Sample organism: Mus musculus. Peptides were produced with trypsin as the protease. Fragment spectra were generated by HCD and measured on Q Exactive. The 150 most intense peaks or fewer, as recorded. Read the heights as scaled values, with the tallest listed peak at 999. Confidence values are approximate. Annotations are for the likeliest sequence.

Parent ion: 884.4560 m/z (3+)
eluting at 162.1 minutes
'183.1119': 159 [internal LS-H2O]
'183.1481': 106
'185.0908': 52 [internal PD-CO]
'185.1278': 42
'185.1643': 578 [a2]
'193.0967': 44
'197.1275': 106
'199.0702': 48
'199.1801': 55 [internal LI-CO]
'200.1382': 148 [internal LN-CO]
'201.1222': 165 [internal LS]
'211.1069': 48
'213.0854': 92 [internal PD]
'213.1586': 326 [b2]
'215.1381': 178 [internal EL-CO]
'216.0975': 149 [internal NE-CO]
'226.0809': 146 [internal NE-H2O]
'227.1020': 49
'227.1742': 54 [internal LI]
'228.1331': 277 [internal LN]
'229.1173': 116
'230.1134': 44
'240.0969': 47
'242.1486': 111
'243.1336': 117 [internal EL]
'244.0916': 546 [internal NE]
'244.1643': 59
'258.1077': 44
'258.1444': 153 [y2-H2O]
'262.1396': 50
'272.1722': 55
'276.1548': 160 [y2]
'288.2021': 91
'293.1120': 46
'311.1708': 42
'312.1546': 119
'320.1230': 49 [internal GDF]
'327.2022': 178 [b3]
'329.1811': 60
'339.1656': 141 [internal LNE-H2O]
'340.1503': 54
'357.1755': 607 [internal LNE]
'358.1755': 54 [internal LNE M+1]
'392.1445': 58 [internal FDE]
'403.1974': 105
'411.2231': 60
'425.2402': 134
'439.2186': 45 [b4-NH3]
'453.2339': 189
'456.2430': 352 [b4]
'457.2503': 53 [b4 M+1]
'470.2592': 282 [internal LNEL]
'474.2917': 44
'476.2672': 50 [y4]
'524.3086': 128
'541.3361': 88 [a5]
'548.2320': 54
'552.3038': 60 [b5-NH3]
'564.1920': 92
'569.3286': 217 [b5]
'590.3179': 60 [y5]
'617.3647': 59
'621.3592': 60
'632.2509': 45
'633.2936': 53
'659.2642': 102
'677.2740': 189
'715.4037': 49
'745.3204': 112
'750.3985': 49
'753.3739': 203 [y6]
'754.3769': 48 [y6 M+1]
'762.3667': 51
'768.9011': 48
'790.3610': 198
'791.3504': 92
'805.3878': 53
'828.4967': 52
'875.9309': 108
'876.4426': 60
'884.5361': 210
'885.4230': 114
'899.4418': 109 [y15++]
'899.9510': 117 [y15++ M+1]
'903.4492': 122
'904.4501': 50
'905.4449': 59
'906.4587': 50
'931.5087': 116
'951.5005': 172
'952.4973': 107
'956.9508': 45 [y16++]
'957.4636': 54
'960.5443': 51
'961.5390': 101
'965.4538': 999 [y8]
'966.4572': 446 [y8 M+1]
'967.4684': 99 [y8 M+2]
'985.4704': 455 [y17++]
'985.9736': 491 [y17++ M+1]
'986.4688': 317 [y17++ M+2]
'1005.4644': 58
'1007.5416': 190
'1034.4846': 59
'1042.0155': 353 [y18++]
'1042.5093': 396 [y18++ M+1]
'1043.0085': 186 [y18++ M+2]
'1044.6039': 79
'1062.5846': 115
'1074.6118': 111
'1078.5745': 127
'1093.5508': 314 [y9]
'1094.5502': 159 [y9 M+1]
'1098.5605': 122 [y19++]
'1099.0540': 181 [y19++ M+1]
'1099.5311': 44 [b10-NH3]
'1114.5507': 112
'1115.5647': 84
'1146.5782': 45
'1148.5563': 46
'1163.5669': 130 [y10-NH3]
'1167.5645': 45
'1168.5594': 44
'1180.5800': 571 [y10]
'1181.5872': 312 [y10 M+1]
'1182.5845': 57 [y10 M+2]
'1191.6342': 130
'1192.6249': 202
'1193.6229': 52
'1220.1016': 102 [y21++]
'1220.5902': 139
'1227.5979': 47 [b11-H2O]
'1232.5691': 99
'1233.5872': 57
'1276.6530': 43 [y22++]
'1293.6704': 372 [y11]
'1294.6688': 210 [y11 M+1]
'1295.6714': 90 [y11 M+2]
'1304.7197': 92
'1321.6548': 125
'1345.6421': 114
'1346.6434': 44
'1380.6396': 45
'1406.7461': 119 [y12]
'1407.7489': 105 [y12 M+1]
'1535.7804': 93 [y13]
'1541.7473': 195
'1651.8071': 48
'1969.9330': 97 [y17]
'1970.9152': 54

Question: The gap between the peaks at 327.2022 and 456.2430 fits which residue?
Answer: Measured gap 129.0408 versus residue mass 129.0426: a match to glutamate (E).

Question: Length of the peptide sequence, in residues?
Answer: It has 23 residues.

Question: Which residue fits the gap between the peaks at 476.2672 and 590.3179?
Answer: Spacing 114.0507 -> asparagine (N), residue mass 114.0429.

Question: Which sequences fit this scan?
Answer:
1. VLNELIGDFDELLSKPDYNSIEK [secure, 99%]

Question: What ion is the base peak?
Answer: m/z 965.4538: y8, the last 8 residues (PDYNSIEK), charge 1+.